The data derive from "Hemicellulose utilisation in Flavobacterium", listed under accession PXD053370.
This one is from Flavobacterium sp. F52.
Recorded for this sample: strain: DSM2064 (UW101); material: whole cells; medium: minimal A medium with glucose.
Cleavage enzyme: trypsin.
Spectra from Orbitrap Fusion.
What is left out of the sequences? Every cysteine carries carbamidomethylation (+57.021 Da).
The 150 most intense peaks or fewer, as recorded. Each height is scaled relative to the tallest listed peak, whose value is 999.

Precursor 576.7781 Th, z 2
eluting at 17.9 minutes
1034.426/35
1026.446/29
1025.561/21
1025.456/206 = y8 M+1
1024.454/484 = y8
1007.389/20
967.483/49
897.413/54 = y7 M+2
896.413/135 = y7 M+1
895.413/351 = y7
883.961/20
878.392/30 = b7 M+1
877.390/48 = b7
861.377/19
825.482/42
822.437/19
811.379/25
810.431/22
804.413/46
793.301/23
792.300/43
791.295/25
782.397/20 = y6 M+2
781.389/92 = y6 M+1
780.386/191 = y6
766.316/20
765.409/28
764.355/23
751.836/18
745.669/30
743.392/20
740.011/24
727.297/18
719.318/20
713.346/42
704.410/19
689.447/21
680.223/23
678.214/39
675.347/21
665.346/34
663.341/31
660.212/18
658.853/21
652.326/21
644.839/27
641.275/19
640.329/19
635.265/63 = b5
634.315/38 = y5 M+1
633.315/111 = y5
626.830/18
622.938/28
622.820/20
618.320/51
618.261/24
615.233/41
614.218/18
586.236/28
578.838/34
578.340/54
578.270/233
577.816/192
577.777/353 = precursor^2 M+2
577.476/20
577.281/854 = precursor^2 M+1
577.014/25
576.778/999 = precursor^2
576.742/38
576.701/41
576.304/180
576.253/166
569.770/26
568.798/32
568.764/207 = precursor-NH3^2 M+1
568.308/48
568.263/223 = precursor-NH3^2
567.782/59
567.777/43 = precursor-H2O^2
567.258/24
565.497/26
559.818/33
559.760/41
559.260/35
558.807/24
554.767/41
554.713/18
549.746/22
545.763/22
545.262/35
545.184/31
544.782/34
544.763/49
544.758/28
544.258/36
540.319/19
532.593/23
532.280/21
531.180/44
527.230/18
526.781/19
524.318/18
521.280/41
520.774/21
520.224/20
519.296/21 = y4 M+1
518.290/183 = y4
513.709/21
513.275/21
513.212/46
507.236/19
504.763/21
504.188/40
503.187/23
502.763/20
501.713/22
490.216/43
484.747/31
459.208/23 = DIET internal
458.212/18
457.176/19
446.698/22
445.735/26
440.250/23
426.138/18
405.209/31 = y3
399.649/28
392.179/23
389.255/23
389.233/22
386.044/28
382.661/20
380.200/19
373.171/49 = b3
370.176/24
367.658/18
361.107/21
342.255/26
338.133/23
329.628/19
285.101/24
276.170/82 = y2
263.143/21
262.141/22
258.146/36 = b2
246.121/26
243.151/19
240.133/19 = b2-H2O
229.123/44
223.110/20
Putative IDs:
1. KEDFDIETR (very strong, 99%)
Calculated monoisotopic mass: 1151.5459 Da
Precursor error: -3.7 ppm
Backbone bonds with an ion: 7 of 8
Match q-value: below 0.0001
Order not shown by the fragments: T8-R9